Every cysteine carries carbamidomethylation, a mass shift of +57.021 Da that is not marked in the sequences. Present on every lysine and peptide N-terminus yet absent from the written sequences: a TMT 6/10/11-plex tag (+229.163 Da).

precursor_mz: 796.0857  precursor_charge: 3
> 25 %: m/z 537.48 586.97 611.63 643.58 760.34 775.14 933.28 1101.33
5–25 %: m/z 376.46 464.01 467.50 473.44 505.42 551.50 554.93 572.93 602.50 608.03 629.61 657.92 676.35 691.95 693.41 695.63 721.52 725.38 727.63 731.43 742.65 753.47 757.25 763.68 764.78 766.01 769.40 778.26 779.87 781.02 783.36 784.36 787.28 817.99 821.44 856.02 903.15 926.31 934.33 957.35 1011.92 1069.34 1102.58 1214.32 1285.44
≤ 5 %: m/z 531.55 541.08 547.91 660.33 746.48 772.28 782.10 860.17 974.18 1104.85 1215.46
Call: GLM(+15.99)ELHM(+15.99)VLPAPDTDEK (confident)
Modifications: oxidation on M3 and oxidation on M7
Calculated mass: 2385.2326 Da
Error: +1.1 ppm
Matched intensity: 43%
Protein: Stalled ribosome sensor GCN1 (GCN1, Q92616)
Position in protein: 1105-1121
Protein's organism: Homo sapiens
Precursor neutral mass: 2385.235 Da
Peaks accounted for: 464.01 is b6^2, 505.42 is y2, 537.48 is b7^2, 551.50 is y8^2, 586.97 is b8^2, 608.03 is y9^2 or y14-H2O^3, 643.58 is b9^2, 676.35 is b4, 691.95 is b10^2, 727.63 is b11^2, 856.02 is y13^2, 926.31 is b6, 933.28 is y6, 934.33 is y6 iso1, 1101.33 is y8, 1214.32 is y9, 1215.46 is y9 iso1, 1285.44 is b9

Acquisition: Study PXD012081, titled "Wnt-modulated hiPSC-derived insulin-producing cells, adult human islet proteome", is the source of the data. The sample originates from Homo sapiens. Recorded for this sample: run type: fraction series; material: hiPSC-derived pancreatic endocrine cells and adult pancreatic islets (mixed in TMT pool); extract: basic pH reversed-phase peptide fraction. Proteins were proteolysed with trypsin. Spectra were recorded on Orbitrap Fusion using CID fragmentation. The fragment scans are low resolution (about ±0.5 m/z).